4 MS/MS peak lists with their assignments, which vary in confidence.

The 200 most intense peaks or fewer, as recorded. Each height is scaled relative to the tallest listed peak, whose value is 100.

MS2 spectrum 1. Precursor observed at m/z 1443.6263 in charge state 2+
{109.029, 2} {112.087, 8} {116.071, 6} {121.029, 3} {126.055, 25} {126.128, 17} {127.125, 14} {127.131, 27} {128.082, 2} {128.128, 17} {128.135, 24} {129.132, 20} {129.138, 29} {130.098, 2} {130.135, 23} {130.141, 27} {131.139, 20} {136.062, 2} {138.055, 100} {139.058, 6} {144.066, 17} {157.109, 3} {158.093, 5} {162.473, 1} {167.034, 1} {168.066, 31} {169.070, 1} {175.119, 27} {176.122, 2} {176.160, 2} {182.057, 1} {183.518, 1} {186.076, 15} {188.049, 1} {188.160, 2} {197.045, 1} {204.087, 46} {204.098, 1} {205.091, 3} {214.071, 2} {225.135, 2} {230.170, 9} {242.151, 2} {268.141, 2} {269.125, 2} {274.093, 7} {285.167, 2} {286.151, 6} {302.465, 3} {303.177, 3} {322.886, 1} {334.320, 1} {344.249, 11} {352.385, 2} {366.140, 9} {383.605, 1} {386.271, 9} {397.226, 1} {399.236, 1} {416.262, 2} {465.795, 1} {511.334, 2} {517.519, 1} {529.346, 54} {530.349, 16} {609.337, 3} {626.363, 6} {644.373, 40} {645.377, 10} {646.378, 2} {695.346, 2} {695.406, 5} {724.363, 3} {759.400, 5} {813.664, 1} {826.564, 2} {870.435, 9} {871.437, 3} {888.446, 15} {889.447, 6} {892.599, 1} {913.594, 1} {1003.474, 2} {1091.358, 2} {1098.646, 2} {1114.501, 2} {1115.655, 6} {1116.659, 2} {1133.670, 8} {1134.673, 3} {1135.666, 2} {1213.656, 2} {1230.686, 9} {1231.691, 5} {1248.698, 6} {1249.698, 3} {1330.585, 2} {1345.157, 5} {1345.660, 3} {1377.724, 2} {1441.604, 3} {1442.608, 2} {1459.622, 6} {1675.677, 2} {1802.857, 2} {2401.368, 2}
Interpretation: no peptide assigned

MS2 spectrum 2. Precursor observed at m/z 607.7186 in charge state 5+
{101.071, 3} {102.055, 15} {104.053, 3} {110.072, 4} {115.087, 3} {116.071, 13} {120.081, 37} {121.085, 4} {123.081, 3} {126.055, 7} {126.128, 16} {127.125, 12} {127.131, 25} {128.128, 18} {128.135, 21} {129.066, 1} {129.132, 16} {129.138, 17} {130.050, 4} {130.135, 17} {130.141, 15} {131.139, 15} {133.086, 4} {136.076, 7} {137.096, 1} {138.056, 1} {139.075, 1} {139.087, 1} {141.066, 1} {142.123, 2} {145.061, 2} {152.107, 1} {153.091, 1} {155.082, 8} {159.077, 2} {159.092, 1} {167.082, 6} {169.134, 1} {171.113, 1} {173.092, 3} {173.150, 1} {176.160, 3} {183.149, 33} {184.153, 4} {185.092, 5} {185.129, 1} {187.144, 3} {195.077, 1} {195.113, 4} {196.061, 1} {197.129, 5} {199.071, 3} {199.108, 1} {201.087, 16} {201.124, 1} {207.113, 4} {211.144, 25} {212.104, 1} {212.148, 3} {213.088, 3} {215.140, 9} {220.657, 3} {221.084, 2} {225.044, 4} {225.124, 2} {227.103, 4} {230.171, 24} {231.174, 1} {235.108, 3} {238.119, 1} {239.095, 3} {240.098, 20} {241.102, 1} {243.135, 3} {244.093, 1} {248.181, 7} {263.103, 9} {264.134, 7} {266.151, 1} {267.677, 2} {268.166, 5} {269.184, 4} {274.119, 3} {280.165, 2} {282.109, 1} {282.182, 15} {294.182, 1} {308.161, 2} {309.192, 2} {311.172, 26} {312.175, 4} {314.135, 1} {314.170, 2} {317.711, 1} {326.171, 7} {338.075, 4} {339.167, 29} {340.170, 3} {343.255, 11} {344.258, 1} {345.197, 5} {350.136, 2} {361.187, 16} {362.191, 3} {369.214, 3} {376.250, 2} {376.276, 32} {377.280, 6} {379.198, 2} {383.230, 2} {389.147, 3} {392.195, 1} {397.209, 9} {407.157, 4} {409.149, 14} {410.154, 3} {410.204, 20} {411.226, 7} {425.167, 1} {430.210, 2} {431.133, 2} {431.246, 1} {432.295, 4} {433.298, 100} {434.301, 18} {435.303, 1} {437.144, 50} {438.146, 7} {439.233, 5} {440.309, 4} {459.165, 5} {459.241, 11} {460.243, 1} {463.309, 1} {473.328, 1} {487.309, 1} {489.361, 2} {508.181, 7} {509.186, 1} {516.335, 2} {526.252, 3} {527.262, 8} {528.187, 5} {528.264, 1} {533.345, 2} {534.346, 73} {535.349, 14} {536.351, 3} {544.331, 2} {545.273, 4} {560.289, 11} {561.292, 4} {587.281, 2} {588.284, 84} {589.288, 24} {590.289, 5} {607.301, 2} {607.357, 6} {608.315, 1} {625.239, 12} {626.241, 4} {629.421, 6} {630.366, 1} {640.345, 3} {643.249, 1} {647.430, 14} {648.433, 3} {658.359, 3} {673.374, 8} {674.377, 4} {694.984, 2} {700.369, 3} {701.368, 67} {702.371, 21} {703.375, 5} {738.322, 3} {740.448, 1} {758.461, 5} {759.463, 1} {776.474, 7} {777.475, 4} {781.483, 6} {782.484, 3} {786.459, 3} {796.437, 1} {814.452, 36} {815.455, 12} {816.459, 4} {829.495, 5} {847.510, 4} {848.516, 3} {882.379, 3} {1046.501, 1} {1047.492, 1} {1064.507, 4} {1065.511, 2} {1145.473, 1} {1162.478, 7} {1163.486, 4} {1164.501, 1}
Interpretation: none found

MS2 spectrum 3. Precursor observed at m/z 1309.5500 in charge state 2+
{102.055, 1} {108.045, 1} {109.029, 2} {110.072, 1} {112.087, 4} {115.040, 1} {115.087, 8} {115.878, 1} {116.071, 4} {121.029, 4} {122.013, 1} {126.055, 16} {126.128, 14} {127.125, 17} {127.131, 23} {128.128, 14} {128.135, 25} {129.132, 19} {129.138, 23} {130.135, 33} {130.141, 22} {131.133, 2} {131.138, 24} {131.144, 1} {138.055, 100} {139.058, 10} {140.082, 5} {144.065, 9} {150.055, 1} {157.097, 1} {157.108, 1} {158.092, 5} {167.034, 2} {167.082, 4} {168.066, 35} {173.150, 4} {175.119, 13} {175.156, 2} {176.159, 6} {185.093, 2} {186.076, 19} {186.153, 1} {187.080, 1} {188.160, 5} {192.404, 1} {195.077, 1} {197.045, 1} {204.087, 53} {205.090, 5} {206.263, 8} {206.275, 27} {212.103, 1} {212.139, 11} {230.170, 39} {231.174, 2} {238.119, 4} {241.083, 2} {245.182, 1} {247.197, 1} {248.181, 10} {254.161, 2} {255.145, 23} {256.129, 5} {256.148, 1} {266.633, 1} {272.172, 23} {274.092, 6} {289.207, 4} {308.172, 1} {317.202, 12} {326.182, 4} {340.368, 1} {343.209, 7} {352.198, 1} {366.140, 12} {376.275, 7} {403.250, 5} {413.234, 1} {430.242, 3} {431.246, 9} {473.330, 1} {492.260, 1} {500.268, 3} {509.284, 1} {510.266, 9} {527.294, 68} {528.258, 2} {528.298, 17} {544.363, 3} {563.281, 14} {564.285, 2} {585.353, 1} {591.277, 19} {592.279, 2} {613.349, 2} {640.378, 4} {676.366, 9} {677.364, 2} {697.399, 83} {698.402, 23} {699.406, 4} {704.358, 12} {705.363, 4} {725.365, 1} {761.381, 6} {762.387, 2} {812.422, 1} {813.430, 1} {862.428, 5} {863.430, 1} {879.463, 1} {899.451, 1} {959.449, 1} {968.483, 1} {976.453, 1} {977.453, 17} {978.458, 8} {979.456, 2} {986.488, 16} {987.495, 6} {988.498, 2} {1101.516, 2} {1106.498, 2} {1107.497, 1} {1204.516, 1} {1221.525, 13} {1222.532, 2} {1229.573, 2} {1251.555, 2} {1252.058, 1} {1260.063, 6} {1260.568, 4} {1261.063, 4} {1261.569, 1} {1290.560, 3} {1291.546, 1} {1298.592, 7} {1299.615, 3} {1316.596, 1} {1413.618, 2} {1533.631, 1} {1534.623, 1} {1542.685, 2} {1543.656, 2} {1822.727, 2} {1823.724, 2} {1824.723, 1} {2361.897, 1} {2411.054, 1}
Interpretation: (tmt)-SNC(cam)LGTDEDS(ph)QDSSDGIPSAPR via the M+1 peak
Probability correct: 0.99
Other contenders: none
Molecular formula: C97[13C]4H163N29[15N]O47PS; Backbone bonds with an ion: 21 of 21; Protein: Histone acetyltransferase KAT5 (KAT5, Q92993); Residues: 190-211
Annotation:
- imm E, 102.055
- imm R-NH3, 112.087
- reporter, 126.128
- reporter, 127.125
- reporter, 127.131
- reporter, 128.128
- reporter, 128.135
- reporter, 129.132
- reporter, 129.138
- reporter, 130.135
- reporter, 130.141
- reporter, 131.133
- reporter, 131.138
- reporter, 131.144
- internal-PS-CO, 157.097
- y1-H2O, 157.108
- y1-NH3, 158.092
- internal-PS-H2O, 167.082
- y1, 175.119
- internal-PS, 185.093
- tag ion, 230.170
- tag ion iso1, 231.174
- internal-PSA-H2O, 238.119
- y2-H2O, 254.161
- y2-NH3, 255.145
- internal-PSA, 256.129
- y2-NH3 iso1, 256.148
- y2, 272.172
- a1, 289.207
- b1, 317.202
- y3-NH3, 326.182
- y3, 343.209
- a2, 403.250
- b2-H2O, 413.234
- y4, 430.242
- b2, 431.246
- y5-H2O, 509.284
- y5-NH3, 510.266
- y5, 527.294
- y5 iso1, 528.298
- a3, 563.281
- a3 iso1, 564.285
- b3, 591.277
- b3 iso1, 592.279
- y6, 640.378
- a4, 676.366
- a4 iso1, 677.364
- y7, 697.399
- y7 iso1, 698.402
- y7 iso2, 699.406
- b4, 704.358
- b4 iso1, 705.363
- b5, 761.381
- b5 iso1, 762.387
- y8, 812.422
- y8 iso1, 813.430
- b6, 862.428
- b6 iso1, 863.430
- y9, 899.451
- b7-H2O, 959.449
- y10-H2O, 968.483
- b7, 977.453
- b7 iso1, 978.458
- b7 iso2, 979.456
- y10, 986.488
- y10 iso1, 987.495
- y10 iso2, 988.498
- y11, 1101.516
- b8, 1106.498
- b8 iso1, 1107.497
- b9, 1221.525
- b9 iso1, 1222.532
- y12, 1229.573
- prec-H3PO4^2, 1260.063
- prec-H3PO4^2 iso1, 1260.568
- prec-H3PO4^2 iso2, 1261.063
- prec-H3PO4^2 iso3, 1261.569
- y13-H3PO4, 1298.592
- y13-H3PO4 iso1, 1299.615
- y14-H3PO4, 1413.618
- b12-H3PO4, 1533.631
- b12-H3PO4 iso1, 1534.623
- b15-H3PO4, 1822.727
- b15-H3PO4 iso1, 1823.724
- b15-H3PO4 iso2, 1824.723

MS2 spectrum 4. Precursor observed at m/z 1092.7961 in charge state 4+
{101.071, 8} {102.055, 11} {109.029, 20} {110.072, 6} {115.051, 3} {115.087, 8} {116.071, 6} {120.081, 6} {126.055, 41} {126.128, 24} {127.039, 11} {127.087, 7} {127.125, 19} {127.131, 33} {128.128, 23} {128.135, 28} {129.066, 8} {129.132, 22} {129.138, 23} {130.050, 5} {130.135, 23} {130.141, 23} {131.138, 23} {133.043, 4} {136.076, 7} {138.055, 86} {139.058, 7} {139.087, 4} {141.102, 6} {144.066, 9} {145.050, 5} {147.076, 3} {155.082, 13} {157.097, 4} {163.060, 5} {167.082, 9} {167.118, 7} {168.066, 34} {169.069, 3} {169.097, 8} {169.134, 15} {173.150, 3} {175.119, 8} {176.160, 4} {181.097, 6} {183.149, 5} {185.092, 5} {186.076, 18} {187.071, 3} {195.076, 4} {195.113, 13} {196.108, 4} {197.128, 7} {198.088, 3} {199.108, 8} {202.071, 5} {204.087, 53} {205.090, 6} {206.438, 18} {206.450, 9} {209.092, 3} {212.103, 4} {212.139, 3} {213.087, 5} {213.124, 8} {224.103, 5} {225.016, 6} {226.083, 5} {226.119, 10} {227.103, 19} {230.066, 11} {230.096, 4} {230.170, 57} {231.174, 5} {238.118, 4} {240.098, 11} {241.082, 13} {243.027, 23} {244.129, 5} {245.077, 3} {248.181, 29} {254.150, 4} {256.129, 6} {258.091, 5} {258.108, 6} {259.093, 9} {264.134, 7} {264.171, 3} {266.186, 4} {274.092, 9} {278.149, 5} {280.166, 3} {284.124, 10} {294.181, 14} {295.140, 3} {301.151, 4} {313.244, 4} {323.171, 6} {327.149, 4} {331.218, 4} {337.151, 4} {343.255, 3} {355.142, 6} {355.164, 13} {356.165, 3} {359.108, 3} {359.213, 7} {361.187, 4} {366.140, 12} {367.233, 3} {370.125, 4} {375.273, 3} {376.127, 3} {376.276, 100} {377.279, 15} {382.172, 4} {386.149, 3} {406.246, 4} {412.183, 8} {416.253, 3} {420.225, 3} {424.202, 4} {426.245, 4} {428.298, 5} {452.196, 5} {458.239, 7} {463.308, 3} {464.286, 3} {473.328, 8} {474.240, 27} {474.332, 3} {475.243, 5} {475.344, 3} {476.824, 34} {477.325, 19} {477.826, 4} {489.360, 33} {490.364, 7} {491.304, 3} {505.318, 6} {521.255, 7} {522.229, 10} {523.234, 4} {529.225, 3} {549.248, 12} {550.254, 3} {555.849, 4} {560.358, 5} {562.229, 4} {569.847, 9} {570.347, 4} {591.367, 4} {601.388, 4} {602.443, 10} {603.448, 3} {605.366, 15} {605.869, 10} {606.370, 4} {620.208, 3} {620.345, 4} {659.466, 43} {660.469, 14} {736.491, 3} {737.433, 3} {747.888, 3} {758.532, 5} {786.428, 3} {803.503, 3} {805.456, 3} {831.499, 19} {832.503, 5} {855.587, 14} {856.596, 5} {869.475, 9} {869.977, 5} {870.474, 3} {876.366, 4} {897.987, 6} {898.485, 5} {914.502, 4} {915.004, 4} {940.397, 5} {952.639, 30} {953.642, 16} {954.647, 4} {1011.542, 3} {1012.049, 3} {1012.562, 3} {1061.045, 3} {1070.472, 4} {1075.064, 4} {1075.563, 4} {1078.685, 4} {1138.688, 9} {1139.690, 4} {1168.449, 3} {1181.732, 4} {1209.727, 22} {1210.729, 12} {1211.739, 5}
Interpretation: no reliable match

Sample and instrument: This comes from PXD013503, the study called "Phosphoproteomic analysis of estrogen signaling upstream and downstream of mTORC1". Species: Homo sapiens. Measurements were performed with Q Exactive as the instrument.